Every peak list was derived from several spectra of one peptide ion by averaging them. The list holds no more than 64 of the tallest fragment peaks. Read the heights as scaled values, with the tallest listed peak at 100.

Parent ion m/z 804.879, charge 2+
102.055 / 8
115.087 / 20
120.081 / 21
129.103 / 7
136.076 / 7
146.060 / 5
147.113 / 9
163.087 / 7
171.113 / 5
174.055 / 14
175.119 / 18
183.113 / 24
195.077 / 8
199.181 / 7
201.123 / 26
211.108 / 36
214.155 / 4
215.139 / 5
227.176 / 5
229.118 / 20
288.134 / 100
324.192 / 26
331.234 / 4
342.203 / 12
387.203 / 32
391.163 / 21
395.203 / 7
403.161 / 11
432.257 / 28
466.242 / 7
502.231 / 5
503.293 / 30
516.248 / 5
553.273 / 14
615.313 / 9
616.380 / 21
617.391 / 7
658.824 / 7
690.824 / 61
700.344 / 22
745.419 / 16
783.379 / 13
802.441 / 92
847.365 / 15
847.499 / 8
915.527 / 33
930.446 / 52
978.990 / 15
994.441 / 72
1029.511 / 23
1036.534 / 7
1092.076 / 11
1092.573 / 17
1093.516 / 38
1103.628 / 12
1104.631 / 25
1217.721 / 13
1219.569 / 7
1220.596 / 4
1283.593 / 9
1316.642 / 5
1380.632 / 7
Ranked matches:
* LDPW(+3.99)VFM(+15.99)FSAGYR	near certain
PTMs: oxidation to kynurenine on W4 and oxidation on M7; Calculated mass: 1607.7443 Da; Matched intensity: 46%
Peak labels: 120.081: F immonium | 136.076: Y immonium | 175.119: y1 | 201.123: a2 | 211.108: b2-H2O | 229.118: b2 | 387.203: PW(+3.99)V internal | 395.203: y3 | 403.161: DPW(+3.99) internal | 466.242: y4 | 502.231: DPW(+3.99)V internal | 516.248: b4 | 553.273: y5 | 615.313: b5 | 658.824: y11-CH4SO++ | 690.824: y11++ | 700.344: y6 | 783.379: y7-CH4SO | 847.365: y7 | 930.446: y8-CH4SO | 994.441: y8 | 1029.511: y9-CH4SO | 1093.516: y9 | 1283.593: y10 | 1316.642: y11-CH4SO | 1380.632: y11

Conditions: The material is from Escherichia coli. MS/MS fragmentation: HCD.